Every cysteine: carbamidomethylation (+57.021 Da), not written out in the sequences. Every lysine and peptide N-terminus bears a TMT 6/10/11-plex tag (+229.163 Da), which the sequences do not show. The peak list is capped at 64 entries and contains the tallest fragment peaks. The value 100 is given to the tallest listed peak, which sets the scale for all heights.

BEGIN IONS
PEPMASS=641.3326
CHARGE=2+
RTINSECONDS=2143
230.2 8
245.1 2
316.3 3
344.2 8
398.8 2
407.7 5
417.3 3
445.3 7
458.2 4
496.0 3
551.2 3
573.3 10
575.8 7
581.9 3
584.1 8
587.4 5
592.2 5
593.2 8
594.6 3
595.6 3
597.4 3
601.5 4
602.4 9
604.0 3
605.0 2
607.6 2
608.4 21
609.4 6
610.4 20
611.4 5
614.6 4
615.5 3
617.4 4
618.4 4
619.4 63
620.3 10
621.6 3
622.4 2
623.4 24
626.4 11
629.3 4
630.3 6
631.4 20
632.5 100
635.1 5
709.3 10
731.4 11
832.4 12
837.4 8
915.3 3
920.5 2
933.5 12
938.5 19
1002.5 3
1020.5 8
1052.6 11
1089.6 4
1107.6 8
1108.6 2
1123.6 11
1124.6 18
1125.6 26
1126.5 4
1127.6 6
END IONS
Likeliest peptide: NTQGTTTSSR [almost certain, 99%]
Molecular formula: C47[13C]4H89N16[15N]O21
Theoretical neutral mass: 1280.6523 Da
Precursor mass error: -1.3 ppm
Protein's organism: Rattus norvegicus
Precursor neutral mass: 1280.651 Da
Residues the ladder does not order: none
Matched peaks: y2-NH3 at 245.1, a1 at 316.3, b1 at 344.2, a2 at 417.3, b2 at 445.3, b3 at 573.3, a4 at 602.4, b4 at 630.3, precursor-H2O^2 at 632.5, y7 at 709.3, b5 at 731.4, b6 at 832.4, y8 at 837.4, y9-H2O at 920.5, b7 at 933.5, y9 at 938.5, b8-H2O at 1002.5, b8 at 1020.5, b9-H2O at 1089.6, b9 at 1107.6, b9 isotope at 1108.6

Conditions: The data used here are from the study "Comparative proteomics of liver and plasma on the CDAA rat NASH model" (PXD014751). This one is from Rattus norvegicus. Sample conditions: strain: Han Wistar (RjHan:WI); time: 12 weeks on diet; diet: CDAA and CSAA animals mixed in one TMT plex. Digestion protease: trypsin. Fragmentation was carried out by CID, with Orbitrap Fusion Lumos as the instrument. Fragment m/z values are accurate only to about 0.5.